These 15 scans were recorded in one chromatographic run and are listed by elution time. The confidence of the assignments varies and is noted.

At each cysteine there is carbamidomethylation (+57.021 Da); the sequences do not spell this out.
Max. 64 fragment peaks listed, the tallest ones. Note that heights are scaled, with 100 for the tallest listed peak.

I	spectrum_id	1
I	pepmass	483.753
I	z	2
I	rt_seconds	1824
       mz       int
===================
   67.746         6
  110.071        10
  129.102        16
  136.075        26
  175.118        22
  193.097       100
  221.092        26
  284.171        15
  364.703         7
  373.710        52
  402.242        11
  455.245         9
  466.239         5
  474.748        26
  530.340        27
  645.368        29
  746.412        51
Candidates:
- GYTDKQVR (0.99)
Mods: none; Protein match: Protein kinase (yeaG, Q88QU0)
Interpreted peaks:
193.097 → a2
373.710 → y6(2+)
746.412 → y6
645.368 → y5
530.340 → y4
136.075 → imm. Y
221.092 → b2
474.748 → precursor-18(2+)
175.118 → y1
402.242 → y3
455.245 → y7(2+)
364.703 → y6-18(2+)

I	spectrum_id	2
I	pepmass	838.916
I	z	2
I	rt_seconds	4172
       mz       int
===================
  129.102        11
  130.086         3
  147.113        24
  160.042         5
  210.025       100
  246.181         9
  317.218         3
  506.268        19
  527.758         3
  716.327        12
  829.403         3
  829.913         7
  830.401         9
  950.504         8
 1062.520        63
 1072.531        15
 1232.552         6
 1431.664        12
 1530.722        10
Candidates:
- ARLEAETETACQAVK (0.90)
Mods: only the fixed ones; Protein match: Transcriptional regulator, TetR family (PP_2806, Q88J43)
Interpreted peaks:
147.113 → y1
1072.531 → b10
1431.664 → b13
716.327 → b13(2+)
129.102 → y1-18
1530.722 → b14
246.181 → y2
830.401 → precursor-17(2+)
829.913 → precursor-18(2+)
1232.552 → b11
317.218 → y3
130.086 → y1-17
527.758 → b10-18(2+)

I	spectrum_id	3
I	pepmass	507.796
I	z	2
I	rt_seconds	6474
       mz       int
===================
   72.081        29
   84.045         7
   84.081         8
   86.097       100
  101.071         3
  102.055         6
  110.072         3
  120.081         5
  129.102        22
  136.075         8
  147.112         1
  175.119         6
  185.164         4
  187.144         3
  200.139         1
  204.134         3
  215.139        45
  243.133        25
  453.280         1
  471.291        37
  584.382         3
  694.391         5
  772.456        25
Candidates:
- LESTLPGLGK (0.99)
Mods: none; Protein match: Glycine cleavage system transcriptional repressor (PP_1236, Q88NH3)
Interpreted peaks:
86.097 → imm. L/I
215.139 → a2
471.291 → y5
772.456 → y8
243.133 → b2
129.102 → y1-18
84.081 → imm. K-17
84.045 → imm. E-18
102.055 → imm. E
204.134 → y2
147.112 → y1

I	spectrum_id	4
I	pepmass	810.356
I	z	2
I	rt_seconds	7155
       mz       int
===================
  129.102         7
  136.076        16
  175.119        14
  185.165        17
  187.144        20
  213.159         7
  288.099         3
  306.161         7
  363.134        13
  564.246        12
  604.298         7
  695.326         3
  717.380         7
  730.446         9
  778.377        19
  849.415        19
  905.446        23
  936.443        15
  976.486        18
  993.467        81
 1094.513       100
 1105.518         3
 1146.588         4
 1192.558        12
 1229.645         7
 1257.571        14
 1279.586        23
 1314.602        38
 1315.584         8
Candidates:
- SSMGYTGSATIEEMR (0.99)
Mods: none; Protein match: Inosine-5'-monophosphate dehydrogenase (guaB, Q88P22)
Interpreted peaks:
1094.513 → y10
993.467 → y9
1314.602 → y12
849.415 → y7
778.377 → y6
136.076 → imm. Y
936.443 → y8
1257.571 → y11
175.119 → y1
363.134 → b4
564.246 → y4
306.161 → y2
288.099 → b3-18

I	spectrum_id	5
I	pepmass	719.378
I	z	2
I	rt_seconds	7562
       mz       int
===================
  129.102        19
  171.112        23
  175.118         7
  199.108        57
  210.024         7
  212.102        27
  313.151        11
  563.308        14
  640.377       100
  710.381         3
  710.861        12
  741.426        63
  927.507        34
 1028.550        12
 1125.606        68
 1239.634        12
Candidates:
- TPNPTWTPPASIR (0.99)
Mods: none; Protein match: L,D-TPase catalytic domain-containing protein (PP_2320, Q88KH0)
Interpreted peaks:
640.377 → y6
1125.606 → y10
741.426 → y7
199.108 → b2
927.507 → y8
212.102 → internal-PN
171.112 → a2
563.308 → y10(2+)
710.861 → precursor-17(2+)
1239.634 → y11
1028.550 → y9
313.151 → b3
175.118 → y1
710.381 → precursor-18(2+)

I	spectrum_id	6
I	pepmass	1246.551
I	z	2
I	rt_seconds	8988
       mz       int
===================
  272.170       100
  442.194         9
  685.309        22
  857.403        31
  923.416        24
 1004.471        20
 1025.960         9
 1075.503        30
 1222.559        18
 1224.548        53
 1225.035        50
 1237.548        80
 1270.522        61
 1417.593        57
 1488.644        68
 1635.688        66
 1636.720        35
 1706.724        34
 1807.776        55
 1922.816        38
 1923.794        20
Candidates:
- TPQDKDTAFAFSMEGYSGSAEPR (0.90)
Mods: none; Protein match: NADH-quinone oxidoreductase subunit G (nuoG, Q88FH2)
Interpreted peaks:
272.170 → y2
1237.548 → precursor-18(2+)
1488.644 → y14
1635.688 → y15
1270.522 → y12
1417.593 → y13
1807.776 → y17
1922.816 → y18
1706.724 → y16
857.403 → b8
1075.503 → b10
923.416 → y9
685.309 → b6
1004.471 → b9
1222.559 → b11
1025.960 → y19(2+)
442.194 → b4

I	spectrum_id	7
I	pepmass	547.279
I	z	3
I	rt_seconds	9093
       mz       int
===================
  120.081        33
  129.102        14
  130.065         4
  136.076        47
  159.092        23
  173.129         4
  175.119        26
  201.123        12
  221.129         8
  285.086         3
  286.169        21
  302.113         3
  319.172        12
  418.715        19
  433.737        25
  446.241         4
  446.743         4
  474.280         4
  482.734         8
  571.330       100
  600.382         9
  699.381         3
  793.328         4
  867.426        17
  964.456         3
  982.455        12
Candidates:
- WDYLYSLQPGGGKR (0.45)
- WDYLYSIQPGGGKR (0.45)
These differ only by I and L, which have the same mass.
Interpreted peaks for the first candidate:
571.330 → y6
136.076 → imm. Y
175.119 → y1
159.092 → imm. W
286.169 → y6(2+)
201.123 → internal-SL
173.129 → internal-SL-28
474.280 → y5
302.113 → b2

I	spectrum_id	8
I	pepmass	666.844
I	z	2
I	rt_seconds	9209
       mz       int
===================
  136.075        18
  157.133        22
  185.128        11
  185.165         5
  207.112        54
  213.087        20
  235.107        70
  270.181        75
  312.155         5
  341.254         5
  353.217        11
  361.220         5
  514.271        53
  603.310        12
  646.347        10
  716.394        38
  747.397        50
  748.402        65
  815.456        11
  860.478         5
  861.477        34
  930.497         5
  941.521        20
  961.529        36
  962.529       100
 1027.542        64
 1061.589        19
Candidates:
- AYAPDVLEAVER (0.99)
Mods: none; Protein match: Alginate biosynthesis protein AlgA (PP_1776, Q88M00)
Interpreted peaks:
235.107 → b2
1027.542 → y9
207.112 → a2
514.271 → y9(2+)
716.394 → y6
136.075 → imm. Y
603.310 → y5
815.456 → y7
930.497 → y8
312.155 → internal-PDV
Likely interfering peptide: VGLVTITAVDVSR/2 at m/z 665.39, with b3 270.181, y3 361.220, y6 646.347, y7 747.397, y8 860.478, y9 961.529

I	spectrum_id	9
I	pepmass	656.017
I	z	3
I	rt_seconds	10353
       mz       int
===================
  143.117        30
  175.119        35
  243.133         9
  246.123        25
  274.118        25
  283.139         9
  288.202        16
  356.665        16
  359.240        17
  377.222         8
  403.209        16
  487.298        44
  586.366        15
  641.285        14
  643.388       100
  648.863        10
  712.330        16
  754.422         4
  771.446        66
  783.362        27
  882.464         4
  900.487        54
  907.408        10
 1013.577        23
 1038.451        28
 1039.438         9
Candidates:
- GLPANTEQAALEQGVQALR (0.99)
Mods: none; Protein match: Cytochrome c family protein (PP_0180, Q88RF0)
Interpreted peaks:
643.388 → y6
771.446 → y7
900.487 → y8
487.298 → y4
175.119 → y1
143.117 → a2
1013.577 → y9
359.240 → y3
288.202 → y2
586.366 → y5
641.285 → internal-PANTEQ
243.133 → internal-LE
283.139 → internal-PAN
754.422 → y7-17

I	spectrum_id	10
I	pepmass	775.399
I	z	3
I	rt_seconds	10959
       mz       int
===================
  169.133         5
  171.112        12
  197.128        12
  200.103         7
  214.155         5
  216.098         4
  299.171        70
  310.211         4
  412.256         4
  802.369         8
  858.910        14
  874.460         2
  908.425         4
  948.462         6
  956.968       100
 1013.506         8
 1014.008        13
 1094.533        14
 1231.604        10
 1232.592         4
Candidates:
- VAQLPVLADADHGYGNALNVMR (0.65)
- VAQLPVIADADHGYGNALNVMR (0.20)
These differ only by I and L, which have the same mass.
Interpreted peaks for the first candidate:
956.968 → y18(2+)
299.171 → b3
858.910 → y16(2+)
1094.533 → y10
1014.008 → y19(2+) M+1
197.128 → internal-PV
171.112 → b2
1231.604 → y11
1013.506 → y19(2+)
802.369 → y15(2+)
200.103 → internal-AQ
948.462 → y18-17(2+)
169.133 → internal-PV-28
310.211 → internal-LPV
412.256 → b4
874.460 → y8

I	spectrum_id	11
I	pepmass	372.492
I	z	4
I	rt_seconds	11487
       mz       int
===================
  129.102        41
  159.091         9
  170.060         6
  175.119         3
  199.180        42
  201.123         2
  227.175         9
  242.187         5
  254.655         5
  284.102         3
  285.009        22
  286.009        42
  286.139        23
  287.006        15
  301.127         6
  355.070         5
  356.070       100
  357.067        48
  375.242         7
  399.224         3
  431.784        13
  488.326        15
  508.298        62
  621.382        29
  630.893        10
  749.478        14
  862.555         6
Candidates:
- LLGDILLKLPHVR (0.99)
Mods: none; Protein match: Leucine-responsive regulatory protein (lrp, Q88CB0)
Interpreted peaks:
508.298 → y4
199.180 → a2
621.382 → y5
286.139 → internal-LGD
488.326 → y8(2+)
749.478 → y6
431.784 → y7(2+)
630.893 → y11(2+)
227.175 → b2
375.242 → y6(2+)
862.555 → y7
254.655 → y4(2+)
399.224 → b4
175.119 → y1

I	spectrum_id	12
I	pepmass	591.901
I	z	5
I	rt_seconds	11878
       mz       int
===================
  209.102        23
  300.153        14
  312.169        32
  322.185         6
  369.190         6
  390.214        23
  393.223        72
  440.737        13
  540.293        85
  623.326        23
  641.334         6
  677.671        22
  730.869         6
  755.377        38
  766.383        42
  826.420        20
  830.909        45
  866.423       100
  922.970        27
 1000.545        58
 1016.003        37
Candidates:
- HALAFTNAVGEIAEAEGHHPGLLTEWGK (0.99)
Mods: none; Protein match: Pterin-4-alpha-carbinolamine dehydratase (phhB, Q88EH2)
Interpreted peaks:
866.423 → y16(2+)
540.293 → b5
393.223 → b4
1000.545 → y9
830.909 → y15(2+)
766.383 → y14(2+)
755.377 → b7
1016.003 → y19(2+)
312.169 → b6-18(2+)
922.970 → y17(2+)
623.326 → b6-18
390.214 → y3
209.102 → b2
677.671 → y19(3+)
826.420 → b8
300.153 → internal-GEI
730.869 → y13(2+)
322.185 → b3
641.334 → b6
369.190 → b7-18(2+)

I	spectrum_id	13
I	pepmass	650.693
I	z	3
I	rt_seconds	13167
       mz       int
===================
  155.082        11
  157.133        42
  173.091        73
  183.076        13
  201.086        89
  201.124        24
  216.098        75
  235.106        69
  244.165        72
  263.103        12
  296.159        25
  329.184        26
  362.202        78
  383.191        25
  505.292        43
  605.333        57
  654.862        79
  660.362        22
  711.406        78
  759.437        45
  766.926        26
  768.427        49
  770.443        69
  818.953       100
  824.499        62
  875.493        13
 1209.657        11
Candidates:
- EALSQLVAEHLVNAISQK (0.99)
Mods: none; Protein match: DNA-binding transcriptional repressor (csiR, Q88IU1)
Interpreted peaks:
818.953 → y15(2+)
201.086 → b2
654.862 → y12(2+)
362.202 → y3
711.406 → y13(2+)
216.098 → internal-SQ
173.091 → a2
605.333 → y11(2+)
759.437 → y7
505.292 → y9(2+)
766.926 → y14-17(2+)
383.191 → b4-18
296.159 → b3-18
201.124 → internal-LS
660.362 → y6
183.076 → b2-18
875.493 → y16(2+)
1209.657 → y11

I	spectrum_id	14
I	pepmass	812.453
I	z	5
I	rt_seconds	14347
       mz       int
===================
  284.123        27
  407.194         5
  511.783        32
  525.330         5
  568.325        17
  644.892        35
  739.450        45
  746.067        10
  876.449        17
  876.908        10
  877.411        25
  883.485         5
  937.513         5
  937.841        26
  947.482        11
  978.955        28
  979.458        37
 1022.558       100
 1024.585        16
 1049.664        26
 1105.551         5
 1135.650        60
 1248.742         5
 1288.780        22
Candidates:
- IINREIPADIIYEDDQILAFKDIAPAAPVHFLVIPK (0.60)
- another sequence or form (0.40)
Interpreted peaks:
1022.558 → b9
1135.650 → b10
739.450 → b6
644.892 → y12(2+)
511.783 → b9(2+)
284.123 → internal-PAD
1049.664 → y9
1288.780 → y12
568.325 → b10(2+)
937.513 → y25(3+)
525.330 → y9(2+)
1248.742 → b11

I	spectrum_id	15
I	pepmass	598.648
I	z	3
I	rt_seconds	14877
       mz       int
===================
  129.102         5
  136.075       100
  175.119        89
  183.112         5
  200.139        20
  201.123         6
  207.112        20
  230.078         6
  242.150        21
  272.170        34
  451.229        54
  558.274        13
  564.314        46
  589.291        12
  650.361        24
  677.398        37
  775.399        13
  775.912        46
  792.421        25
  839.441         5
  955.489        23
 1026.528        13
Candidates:
- ITDLDPLAYDLLFER (0.99)
Mods: none; Protein match: DNA polymerase III subunit alpha (dnaEA, Q88MG5)
Interpreted peaks:
136.075 → imm. Y
175.119 → y1
451.229 → y3
564.314 → y4
677.398 → y5
792.421 → y6
955.489 → y7
1026.528 → y8
775.399 → y6-17
558.274 → b5

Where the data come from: Sampled organism(s): Pseudomonas putida KT2440. Recorded for this sample: strain: PaW85 (KT2440 isogenic); material: whole cells; genotype: truA deletion; medium: M9 glucose + casamino acids; time: mid-log phase. Protease used: trypsin. Which instrument? LTQ Orbitrap XL.